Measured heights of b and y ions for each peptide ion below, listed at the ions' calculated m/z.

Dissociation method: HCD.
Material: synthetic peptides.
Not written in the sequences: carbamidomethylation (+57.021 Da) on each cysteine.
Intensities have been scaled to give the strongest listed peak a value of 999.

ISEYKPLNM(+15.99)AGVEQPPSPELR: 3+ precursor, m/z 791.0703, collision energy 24
(175.119 10)[y1] (201.123 100)[b2] (288.203 30)[y2] (330.166 30)[b3] (349.695 30)[y6++] (398.222 559)[y7++]
(493.229 60)[b4] (514.298 70)[y4] (546.773 40)[b9++] (582.292 40)[b10++] (601.330 20)[y5] (610.803 100)[b11++]
(621.324 50)[b5] (660.337 60)[b12++] (698.383 170)[y6] (724.858 100)[b13++] (788.887 140)[b14++] (795.436 999)[y7]
(831.461 20)[b7] (837.414 20)[b15++] (875.943 30)[y16++] (923.495 150)[y8] (939.991 20)[y17++] (945.504 20)[b8]
(1021.522 30)[y18++] (1052.537 150)[y9] (1086.044 50)[y19++] (1092.539 30)[b9] (1129.560 50)[y20++] (1151.605 20)[y10]
(1163.577 40)[b10] (1208.627 40)[y11] (1220.598 50)[b11] (1279.664 10)[y12] (1319.666 60)[b12] (1448.709 40)[b13]
(1576.768 70)[b14]

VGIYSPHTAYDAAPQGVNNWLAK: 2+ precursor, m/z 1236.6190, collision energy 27
(218.150 50)[y2] (270.181 60)[b3] (331.234 130)[y3] (517.313 80)[y4] (520.277 50)[b5] (631.356 90)[y5]
(745.399 210)[y6] (754.388 160)[b7] (844.468 40)[y7] (855.436 200)[b8] (901.489 110)[y8] (926.473 220)[b9]
(928.458 80)[y17++] (976.984 749)[y18++] (978.466 100)[b19++] (1020.500 260)[y19++] (1029.548 30)[y9] (1071.506 130)[b20++]
(1089.536 190)[b10] (1102.032 200)[y20++] (1126.600 999)[y10] (1128.048 120)[b21++] (1163.566 120)[b22++] (1187.085 40)[y22++]
(1197.637 200)[y11] (1204.563 340)[b11] (1268.675 350)[y12] (1275.600 230)[b12] (1346.638 809)[b13] (1383.702 200)[y13]
(1546.765 220)[y14] (1571.749 70)[b15] (1617.802 150)[y15] (1628.770 30)[b16] (1718.850 100)[y16] (1727.839 80)[b17]
(1841.882 40)[b18] (1952.961 70)[y18] (1955.925 30)[b19]

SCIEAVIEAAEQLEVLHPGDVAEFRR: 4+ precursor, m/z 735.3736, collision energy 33
(175.119 330)[y1] (248.070 929)[b2] (361.154 270)[b3] (389.222 70)[y6++] (478.288 60)[y3] (490.197 70)[b4]
(523.773 470)[y9++] (561.234 90)[b5] (592.302 370)[y10++] (648.844 310)[y11++] (660.302 160)[b6] (698.378 470)[y12++]
(762.900 679)[y13++] (777.437 260)[y6] (819.442 689)[y14++] (883.471 420)[y15++] (947.992 559)[y16++] (983.511 789)[y17++]
(1019.029 999)[y18++] (1046.538 170)[y9] (1083.551 829)[y19++] (1140.093 589)[y20++] (1189.627 90)[y21++] (1225.145 70)[y22++]

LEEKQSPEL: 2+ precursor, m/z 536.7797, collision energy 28
(132.102 330)[y1] (243.134 929)[b2] (261.145 30)[y2] (358.197 450)[y3] (372.177 90)[b3] (406.711 130)[b7++]
(415.716 10)[y7++] (445.229 120)[y4] (471.232 320)[b8++] (480.238 30)[y8++] (500.271 50)[b4] (573.288 50)[y5]
(628.330 120)[b5] (701.383 220)[y6] (715.362 529)[b6] (812.415 240)[b7] (830.425 999)[y7] (941.457 579)[b8]
(959.468 430)[y8]

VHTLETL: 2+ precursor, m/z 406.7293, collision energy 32
(132.102 949)[y1] (233.150 420)[y2] (237.135 999)[b2] (338.182 589)[b3] (451.266 210)[b4] (580.309 420)[b5]
(681.357 110)[b6]

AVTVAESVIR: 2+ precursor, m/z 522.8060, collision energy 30
(171.113 330)[b2] (175.119 80)[y1] (272.160 250)[b3] (288.203 30)[y2] (371.229 30)[b4] (387.229 10)[y7++]
(387.271 30)[y3] (437.753 40)[y8++] (442.266 20)[b5] (474.303 170)[y4] (603.346 250)[y5] (674.383 999)[y6]
(773.452 280)[y7] (874.499 579)[y8]